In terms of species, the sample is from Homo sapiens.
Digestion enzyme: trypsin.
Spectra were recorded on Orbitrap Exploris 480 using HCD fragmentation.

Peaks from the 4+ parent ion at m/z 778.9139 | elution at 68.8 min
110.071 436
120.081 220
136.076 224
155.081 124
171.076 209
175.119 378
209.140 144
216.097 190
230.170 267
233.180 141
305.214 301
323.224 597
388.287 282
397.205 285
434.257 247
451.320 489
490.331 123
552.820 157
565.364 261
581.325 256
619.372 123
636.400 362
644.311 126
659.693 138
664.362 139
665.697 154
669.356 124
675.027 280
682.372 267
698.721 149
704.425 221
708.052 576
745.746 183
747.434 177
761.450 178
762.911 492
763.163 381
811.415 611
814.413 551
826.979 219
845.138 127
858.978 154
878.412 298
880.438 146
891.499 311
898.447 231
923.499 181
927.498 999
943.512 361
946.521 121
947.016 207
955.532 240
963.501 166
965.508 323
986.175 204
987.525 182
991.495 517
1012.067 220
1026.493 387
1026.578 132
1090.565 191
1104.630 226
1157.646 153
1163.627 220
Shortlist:
  [TMTpro]-EFTESQLQEGK[TMTpro]HVIGLQM[Oxidation]GSNR, probability 99%
Modifications: a TMTpro tag on the N-terminus, a TMTpro tag on K11 and oxidation on M18
Monoisotopic mass: 3111.6268 Da
Cleavages seen: 14 of 21
Observed mass: 3111.626 Da
Residues whose order the peaks leave open: Q6-L7, G10-K11, G15-Q17, M18-N21
Marked peaks:
* 110.071 = imm. H
* 120.081 = imm. F
* 175.119 = y1
* 305.214 = cleaved tag
* 434.257 = b1
* 581.325 = b2
* 619.372 = internal-EGK[TMTpro]
* 644.311 = y6-CH4SO
* 664.362 = b3-H2O
* 675.027 = b12+++
* 682.372 = b3
* 708.052 = b13+++
* 745.746 = b14+++
* 747.434 = internal-QEGK[TMTpro]
* 762.911 = parent-CH4SO++++
* 763.163 = parent-CH4SO++++ isotope
* 811.415 = b4
* 814.413 = y8-CH4SO
* 826.979 = y13-CH4SO++
* 845.138 = b17+++
* 858.978 = y13++
* 878.412 = y8
* 880.438 = b5-H2O
* 891.499 = y14-CH4SO++
* 898.447 = b5
* 923.499 = y14++
* 927.498 = y9-CH4SO
* 943.512 = b11++
* 955.532 = y15-CH4SO++
* 987.525 = y15++
* 991.495 = y9
* 1090.565 = y10
* 1163.627 = y11-CH4SO